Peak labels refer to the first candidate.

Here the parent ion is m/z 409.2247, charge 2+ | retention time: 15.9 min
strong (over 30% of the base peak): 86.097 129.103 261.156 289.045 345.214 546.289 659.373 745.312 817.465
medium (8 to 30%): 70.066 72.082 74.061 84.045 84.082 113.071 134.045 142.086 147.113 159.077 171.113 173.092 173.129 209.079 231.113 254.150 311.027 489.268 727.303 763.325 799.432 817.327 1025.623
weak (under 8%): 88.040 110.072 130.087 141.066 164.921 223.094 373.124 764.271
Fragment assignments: y1 = 147.113, y3 = 345.214, y5 = 489.268, y6 = 546.289, y7 = 659.373, b2 = 159.077, y1-H2O = 129.103, y1-NH3 = 130.087, b2-H2O = 141.066, b3-H2O = 254.150, LG internal = 171.113, imm. P = 70.066, imm. T = 74.061, imm. K-NH3 = 84.082, imm. L/I = 86.097
Sequence: GTLGGSPTK
Confidence in the match: firm
Elemental formula: C34H60N10O13; Theoretical neutral mass: 816.4341 Da; Precursor mass error: +0.9 ppm; Intensity explained: 53%; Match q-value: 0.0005; Source protein: Centrosomal protein of 164 kDa (CEP164, Q9UPV0); Position in protein: 1208-1216; Precursor neutral mass: 816.435 Da

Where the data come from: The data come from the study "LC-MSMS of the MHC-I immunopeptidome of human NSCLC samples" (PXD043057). Organism: Homo sapiens. Sample details: material: lung tumor tissue; clinical group: non-small cell lung carcinoma; extract: MHC class I immunoprecipitation (W6/32), eluted peptides. The samples were not digested with a protease. Acquisition was done on orbitrap.